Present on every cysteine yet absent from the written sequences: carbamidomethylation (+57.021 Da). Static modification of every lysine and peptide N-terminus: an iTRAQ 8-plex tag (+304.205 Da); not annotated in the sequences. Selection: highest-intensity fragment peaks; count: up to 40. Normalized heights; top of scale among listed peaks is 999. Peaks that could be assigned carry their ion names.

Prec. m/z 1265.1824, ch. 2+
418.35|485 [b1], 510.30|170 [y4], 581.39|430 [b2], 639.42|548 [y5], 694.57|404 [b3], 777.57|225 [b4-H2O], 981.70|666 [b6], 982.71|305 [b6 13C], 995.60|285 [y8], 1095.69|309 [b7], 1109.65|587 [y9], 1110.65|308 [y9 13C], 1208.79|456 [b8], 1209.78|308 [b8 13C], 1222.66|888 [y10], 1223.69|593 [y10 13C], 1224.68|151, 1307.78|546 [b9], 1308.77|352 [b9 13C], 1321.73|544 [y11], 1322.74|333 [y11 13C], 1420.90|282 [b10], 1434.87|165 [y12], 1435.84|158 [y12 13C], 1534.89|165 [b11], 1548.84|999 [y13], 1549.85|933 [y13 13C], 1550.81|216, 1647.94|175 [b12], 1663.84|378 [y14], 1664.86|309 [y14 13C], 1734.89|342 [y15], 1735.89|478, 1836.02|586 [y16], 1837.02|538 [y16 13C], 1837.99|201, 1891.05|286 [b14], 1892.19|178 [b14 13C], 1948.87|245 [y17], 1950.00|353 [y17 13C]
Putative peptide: IYLTADNLVLNLQDESFTR
Assignment confidence: very strong
Modified residues: only the fixed ones
Calculated monoisotopic mass: 2528.3429 Da
Bond coverage: 14 of 18
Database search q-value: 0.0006
Protein: Prohibitin-2 (Phb2, Q5XIH7)
Location: 271-289
Residues the ladder does not order: Q13-D14, S16-R19

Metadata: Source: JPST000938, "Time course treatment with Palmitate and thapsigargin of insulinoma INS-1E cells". Derived from Rattus rattus. Sample conditions: material: INS-1E insulinoma cells; strain: INS-1E. Proteins were proteolysed with trypsin. Mass spectrometer LTQ Orbitrap Velos, fragmentation CID. MS2 resolution: low (0.5 m/z tolerance).